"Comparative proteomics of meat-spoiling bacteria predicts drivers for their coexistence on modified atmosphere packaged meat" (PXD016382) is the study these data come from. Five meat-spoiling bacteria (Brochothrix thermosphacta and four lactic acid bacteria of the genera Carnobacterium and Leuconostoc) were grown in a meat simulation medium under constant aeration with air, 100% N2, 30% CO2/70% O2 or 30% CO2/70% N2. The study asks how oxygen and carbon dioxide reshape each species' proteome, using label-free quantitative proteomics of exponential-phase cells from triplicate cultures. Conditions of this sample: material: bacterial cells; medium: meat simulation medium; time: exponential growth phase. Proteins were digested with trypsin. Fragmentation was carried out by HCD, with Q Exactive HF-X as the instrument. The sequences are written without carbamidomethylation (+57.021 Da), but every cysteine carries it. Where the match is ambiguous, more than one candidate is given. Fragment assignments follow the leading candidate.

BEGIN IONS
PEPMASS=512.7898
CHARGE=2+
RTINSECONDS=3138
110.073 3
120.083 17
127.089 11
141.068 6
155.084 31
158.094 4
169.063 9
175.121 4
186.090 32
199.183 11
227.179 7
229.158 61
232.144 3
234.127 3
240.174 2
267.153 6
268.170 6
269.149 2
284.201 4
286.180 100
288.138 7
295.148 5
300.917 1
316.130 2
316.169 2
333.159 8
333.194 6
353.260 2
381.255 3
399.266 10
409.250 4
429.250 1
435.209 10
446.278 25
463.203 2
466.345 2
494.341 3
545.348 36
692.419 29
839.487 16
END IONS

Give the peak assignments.
545.348: y5, 186.090: b2, 692.419: y6, 446.278: y4, 120.083: imm F, 839.487: y7, 169.063: b2-NH3, 333.159: b3, 333.194: y3, 175.121: y1, 158.094: a2, 232.144: y2, 316.130: b3-NH3, 316.169: y3-NH3, 463.203: b4-NH3, 429.250: y4-NH3

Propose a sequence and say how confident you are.
ANFFVLTGR (0.99)

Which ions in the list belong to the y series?
y1, y2, y3, y4, y5, y6 and y7.

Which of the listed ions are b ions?
b2 and b3.

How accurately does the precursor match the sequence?
m/z (calc) = 512.7824; error = +14.5 ppm.

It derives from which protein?
serine-type D-Ala-D-Ala carboxypeptidase (MX635_09050, A0AAW8RA48, Carnobacterium divergens), residues 423 to 431 (other genes whose proteins hold it: 1).